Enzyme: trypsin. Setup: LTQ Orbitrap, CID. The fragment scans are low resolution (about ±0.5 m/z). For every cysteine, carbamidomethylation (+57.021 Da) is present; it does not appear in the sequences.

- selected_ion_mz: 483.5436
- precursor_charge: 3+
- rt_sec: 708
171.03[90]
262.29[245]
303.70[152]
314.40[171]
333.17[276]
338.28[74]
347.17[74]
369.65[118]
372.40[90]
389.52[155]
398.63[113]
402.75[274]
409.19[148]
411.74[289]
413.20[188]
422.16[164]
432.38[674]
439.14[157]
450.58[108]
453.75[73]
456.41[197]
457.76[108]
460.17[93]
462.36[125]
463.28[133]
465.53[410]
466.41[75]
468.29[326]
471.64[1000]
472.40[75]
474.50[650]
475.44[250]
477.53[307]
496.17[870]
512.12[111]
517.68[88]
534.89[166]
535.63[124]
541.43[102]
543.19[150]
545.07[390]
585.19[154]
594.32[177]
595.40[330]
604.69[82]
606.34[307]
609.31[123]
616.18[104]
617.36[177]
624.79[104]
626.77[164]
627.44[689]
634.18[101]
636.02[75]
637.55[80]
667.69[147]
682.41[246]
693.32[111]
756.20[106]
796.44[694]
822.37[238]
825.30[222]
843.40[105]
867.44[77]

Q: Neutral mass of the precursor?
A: Take the m/z, subtract 1.00728, multiply what remains by 3, and you get 1447.609 Da.

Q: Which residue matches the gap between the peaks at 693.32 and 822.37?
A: The spacing comes out at 129.05. That corresponds to glutamate (E), residue mass 129.04.

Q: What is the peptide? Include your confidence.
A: AKDYQSEMSM[Oxidation]SR 0.99

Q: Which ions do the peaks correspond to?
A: y4 496.17 | y5 627.44 | b8-H2O++ 468.29 | b5 606.34 | b7++ 411.74 | y2 262.29 | b7 822.37 | b10++ 594.32 | y5++ 314.40 | y7++ 422.16 | b5++ 303.70 | y3 409.19 | y5-H2O 609.31 | b6 693.32 | y6 756.20 | y7 843.40 | b4-H2O or y11+++ 460.17 | b6++ 347.17 | b6-H2O++ 338.28

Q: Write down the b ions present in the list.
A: b5, b6, b7 and b10.

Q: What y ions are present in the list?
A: y2, y3, y4, y5, y6 and y7.